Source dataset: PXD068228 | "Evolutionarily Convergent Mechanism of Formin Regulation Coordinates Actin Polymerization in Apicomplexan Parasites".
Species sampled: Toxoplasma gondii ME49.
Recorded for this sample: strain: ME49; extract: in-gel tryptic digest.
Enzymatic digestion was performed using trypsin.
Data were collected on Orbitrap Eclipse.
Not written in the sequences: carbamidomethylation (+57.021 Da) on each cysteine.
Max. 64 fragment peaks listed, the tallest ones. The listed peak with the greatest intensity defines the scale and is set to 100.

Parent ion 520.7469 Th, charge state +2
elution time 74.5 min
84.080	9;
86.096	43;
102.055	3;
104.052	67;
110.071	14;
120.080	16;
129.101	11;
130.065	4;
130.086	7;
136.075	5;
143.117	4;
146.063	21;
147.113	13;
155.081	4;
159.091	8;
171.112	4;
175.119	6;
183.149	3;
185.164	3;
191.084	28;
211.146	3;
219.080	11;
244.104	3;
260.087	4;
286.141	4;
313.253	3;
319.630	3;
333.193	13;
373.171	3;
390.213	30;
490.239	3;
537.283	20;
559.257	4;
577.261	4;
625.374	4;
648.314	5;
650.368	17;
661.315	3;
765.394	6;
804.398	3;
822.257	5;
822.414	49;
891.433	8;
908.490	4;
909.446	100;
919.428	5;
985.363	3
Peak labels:
y1 +K: 147.113
y2 +W: 333.193
y3 +G: 390.213
y4 +F: 537.283
y5 +L: 650.368
y6 +D: 765.394
y7 +G: 822.414
y8 +S: 909.446
b2 +MS: 219.080
y1-H2O: 129.101
y1-NH3: 130.086
y7-H2O: 804.398
y8-H2O: 891.433
a2: 191.084
SGD internal: 260.087
GDL internal: 286.141
SGDL internal: 373.171
immonium K-NH3: 84.080
immonium L/I: 86.096
immonium M: 104.052
immonium F: 120.080
immonium W: 159.091
Call: MSGDLFGWK (prob. 99%)
Modifications: none; Calculated mass: 1039.4797 Da; Cleavages seen: 8 of 8; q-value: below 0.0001; Residues whose order the peaks leave open: none